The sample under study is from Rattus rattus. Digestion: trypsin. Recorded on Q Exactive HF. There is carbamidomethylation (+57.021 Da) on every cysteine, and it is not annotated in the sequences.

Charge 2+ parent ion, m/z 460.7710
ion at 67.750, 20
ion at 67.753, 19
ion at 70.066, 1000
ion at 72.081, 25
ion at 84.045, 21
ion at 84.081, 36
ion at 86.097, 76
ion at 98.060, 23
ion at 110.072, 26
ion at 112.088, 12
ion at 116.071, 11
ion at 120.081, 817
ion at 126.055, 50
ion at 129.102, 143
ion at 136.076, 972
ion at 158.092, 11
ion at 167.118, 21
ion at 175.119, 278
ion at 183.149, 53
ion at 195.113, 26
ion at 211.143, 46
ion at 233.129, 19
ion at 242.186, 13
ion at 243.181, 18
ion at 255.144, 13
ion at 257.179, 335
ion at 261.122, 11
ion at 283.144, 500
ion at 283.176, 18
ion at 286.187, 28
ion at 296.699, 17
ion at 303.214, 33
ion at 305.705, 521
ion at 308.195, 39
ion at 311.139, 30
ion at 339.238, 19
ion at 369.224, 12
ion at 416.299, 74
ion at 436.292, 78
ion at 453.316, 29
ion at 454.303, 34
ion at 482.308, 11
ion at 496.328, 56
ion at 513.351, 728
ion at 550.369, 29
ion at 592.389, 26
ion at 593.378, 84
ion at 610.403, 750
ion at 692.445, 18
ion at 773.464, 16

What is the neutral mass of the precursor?
Subtract 1.00728 from the m/z and multiply the result by 2: 919.527 Da.

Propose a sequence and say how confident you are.
FYPPLKR [99%]

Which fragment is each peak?
imm. P 70.066 | imm. K-NH3 84.081 | imm. L/I 86.097 | imm. R-NH3 112.088 | imm. F 120.081 | imm. Y 136.076 | y1-NH3 158.092 | int. PP-CO 167.118 | y1 175.119 | int. PL-CO 183.149 | int. PP 195.113 | int. PL 211.143 | int. YP-CO 233.129 | int. LK 242.186 | y4++ 257.179 | int. YP 261.122 | a2 283.144 | y2-NH3 286.187 | y2 303.214 | y5++ 305.705 | int. PPL 308.195 | b2 311.139 | int. PLK 339.238 | y3 416.299 | int. PPLK 436.292 | y4-NH3 496.328 | y4 513.351 | y5-NH3 593.378 | y5 610.403 | y6 773.464

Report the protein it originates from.
Integrin-binding sialoprotein (Ibsp, P13839, Rattus norvegicus), residues 52 to 58.

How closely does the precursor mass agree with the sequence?
The theoretical m/z is 460.7713, which gives an error of -0.6 ppm.

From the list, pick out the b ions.
b2.

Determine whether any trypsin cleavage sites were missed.
Missed sites: 1, after K6.